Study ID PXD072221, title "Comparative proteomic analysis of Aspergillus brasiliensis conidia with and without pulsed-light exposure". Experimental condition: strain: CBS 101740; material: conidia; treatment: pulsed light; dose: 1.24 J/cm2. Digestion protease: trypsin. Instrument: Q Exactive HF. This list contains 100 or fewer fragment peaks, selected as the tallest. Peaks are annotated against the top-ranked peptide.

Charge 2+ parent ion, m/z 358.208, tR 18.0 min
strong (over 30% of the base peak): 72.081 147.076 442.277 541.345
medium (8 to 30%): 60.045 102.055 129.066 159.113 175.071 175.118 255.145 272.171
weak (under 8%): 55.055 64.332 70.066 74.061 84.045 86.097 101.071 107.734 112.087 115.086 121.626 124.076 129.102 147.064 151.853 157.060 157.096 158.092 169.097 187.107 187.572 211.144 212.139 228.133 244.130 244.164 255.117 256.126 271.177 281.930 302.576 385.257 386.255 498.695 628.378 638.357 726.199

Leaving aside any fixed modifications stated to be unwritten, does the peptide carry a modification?
No modifications to list.

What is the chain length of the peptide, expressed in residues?
Length: 7 residues.

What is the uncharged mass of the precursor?
Using (m/z − 1.00728) × 2, the mass is 714.401 Da.

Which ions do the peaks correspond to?
175.118: y1 +R
272.171: y2 +P
385.257: y3 +L
442.277: y4 +G
541.345: y5 +V
271.177: y5++
628.378: y6 +S
175.071: b2 +SS
158.092: y1-NH3
255.145: y2-NH3
157.060: b2-H2O
256.126: b3-H2O
60.045: a1
147.076: a2
129.102: VG-CO internal
157.096: VG internal
159.113: SV-CO internal
169.097: SV-H2O internal
187.107: SV internal
211.144: LP internal
244.130: SVG internal
70.066: immonium P
72.081: immonium V
86.097: immonium L/I
112.087: immonium R-NH3

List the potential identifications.
SSVGLPR
Certainty: confident

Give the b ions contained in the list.
b2.

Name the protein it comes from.
linoleate 8R-lipoxygenase (ASPBRDRAFT_127895, A0A1L9UH05), residues 939 to 945.

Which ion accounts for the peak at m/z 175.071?
The peak at m/z 175.071 belongs to b2, i.e. the first 2 residues (SS), charge 1+.